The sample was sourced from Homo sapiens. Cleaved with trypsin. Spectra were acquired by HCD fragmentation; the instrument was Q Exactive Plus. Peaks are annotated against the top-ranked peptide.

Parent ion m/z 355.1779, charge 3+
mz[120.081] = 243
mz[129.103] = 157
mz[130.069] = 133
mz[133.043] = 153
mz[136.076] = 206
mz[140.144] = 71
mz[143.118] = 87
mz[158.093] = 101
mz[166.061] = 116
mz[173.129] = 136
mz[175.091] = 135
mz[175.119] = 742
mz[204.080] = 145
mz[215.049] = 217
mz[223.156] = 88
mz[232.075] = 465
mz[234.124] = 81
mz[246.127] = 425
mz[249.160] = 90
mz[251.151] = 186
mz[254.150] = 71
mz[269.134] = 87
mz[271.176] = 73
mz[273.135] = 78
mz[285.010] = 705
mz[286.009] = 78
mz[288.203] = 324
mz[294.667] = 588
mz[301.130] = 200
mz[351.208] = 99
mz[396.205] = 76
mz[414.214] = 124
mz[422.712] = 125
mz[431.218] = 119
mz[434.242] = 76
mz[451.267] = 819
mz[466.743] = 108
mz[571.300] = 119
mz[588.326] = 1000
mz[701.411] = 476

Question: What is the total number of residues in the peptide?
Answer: The peptide is 8 residues long.

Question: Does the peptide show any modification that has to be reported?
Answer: Yes. The peptide carries the following: carbamidomethylation on C3.

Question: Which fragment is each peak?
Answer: 175.119 = y1+ +R; 288.203 = y2+ +L; 451.267 = y3+ +Y; 588.326 = y4+ +H; 294.667 = y4++; 701.411 = y5+ +I; 351.208 = y5++; 466.743 = y7++ +AC(cam); 158.093 = y1-NH3+; 271.176 = y2-NH3+; 434.242 = y3-NH3+; 571.300 = y4-NH3+; 422.712 = y6-NH3++; 175.091 = a2+; 204.080 = internal AC(cam)-CO; 223.156 = internal IH-CO; 232.075 = internal AC(cam); 251.151 = internal IH; 273.135 = internal HY-CO; 301.130 = internal HY; 414.214 = internal IHY; 133.043 = imm. C(cam); 136.076 = imm. Y

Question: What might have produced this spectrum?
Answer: MAC(cam)IHYLR
Confidence: near certain
Alternative assignments: none